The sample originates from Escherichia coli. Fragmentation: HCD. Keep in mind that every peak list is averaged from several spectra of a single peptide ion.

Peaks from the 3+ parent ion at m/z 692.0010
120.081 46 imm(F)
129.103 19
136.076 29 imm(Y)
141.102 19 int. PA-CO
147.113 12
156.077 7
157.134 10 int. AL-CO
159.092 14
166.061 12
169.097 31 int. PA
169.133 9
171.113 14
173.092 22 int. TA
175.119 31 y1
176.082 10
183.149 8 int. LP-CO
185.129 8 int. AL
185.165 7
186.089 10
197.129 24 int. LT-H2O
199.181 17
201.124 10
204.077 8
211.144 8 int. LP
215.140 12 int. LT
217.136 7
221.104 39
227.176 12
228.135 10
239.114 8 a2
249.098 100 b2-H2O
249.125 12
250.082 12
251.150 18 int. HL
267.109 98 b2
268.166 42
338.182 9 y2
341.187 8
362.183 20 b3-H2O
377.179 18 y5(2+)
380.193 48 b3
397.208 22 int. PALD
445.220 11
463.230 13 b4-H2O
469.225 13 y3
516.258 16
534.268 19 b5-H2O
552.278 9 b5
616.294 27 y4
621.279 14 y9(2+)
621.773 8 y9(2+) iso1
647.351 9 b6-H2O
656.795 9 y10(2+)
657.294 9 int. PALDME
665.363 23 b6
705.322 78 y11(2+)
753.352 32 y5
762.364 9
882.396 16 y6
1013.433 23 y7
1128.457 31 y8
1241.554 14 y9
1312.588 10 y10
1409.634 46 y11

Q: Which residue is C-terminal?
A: Arginine, written R.

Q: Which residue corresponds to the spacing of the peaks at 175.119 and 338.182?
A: The gap equals 163.063 and corresponds to tyrosine (Y), which has a residue mass of 163.063.

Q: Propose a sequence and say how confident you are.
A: EHLTALPALDMEHFMYR, probability 99%

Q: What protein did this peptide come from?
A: Uncharacterized protein YbjD (ybjD, P75828), residues 463 to 479.